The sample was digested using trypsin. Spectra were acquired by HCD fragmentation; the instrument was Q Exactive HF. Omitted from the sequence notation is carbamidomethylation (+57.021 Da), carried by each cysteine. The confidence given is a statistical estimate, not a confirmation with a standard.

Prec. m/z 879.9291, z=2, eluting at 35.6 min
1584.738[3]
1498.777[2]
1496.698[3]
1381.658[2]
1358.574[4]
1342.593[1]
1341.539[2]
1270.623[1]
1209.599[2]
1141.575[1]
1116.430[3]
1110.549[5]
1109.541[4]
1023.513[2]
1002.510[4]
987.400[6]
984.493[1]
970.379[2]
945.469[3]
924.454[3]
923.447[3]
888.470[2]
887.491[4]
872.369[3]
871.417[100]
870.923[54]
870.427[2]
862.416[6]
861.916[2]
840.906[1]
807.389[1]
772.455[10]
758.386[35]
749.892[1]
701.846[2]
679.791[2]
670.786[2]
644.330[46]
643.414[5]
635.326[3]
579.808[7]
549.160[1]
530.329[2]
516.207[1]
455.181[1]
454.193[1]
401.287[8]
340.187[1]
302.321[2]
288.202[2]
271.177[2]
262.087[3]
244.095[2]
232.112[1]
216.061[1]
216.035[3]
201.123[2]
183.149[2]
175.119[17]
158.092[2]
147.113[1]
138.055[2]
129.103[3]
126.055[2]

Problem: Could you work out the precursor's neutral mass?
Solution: With 1.00728 as the proton mass, (m/z − 1.00728) × 2 = 1757.844 Da.

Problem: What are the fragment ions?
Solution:
m/z 158.092: y1-NH3
m/z 175.119: y1
m/z 244.095: b2
m/z 271.177: y2-NH3
m/z 288.202: y2
m/z 401.287: y3
m/z 454.193: b4-H2O
m/z 455.181: b4-NH3
m/z 516.207: int DERD
m/z 530.329: y4
m/z 579.808: y9^2
m/z 635.326: y10-H2O^2
m/z 643.414: y5
m/z 644.330: y10^2
m/z 670.786: b11-H2O^2
m/z 679.791: b11^2
m/z 701.846: y11^2
m/z 758.386: y12^2
m/z 772.455: y6
m/z 807.389: y13-NH3^2
m/z 870.923: precursor-H2O^2
m/z 871.417: precursor-NH3^2
m/z 872.369: b7
m/z 887.491: y7
m/z 970.379: b8-NH3
m/z 984.493: y8-H2O
m/z 987.400: b8
m/z 1002.510: y8
m/z 1141.575: y9-NH3
m/z 1270.623: y10-NH3
m/z 1341.539: b11-NH3
m/z 1358.574: b11
m/z 1584.738: b13

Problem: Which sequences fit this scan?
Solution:
1. QDIDERDDEIELLR (near certain, 99%)

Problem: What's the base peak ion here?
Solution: The ion precursor-NH3^2 accounts for m/z 871.417: the whole peptide after loss of ammonia.

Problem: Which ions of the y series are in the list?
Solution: y1, y2, y3, y4, y5, y6, y7, y8, y9, y10, y11 and y12.

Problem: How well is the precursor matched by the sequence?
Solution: Compared with the calculated m/z (879.9289), the error amounts to +0.3 ppm.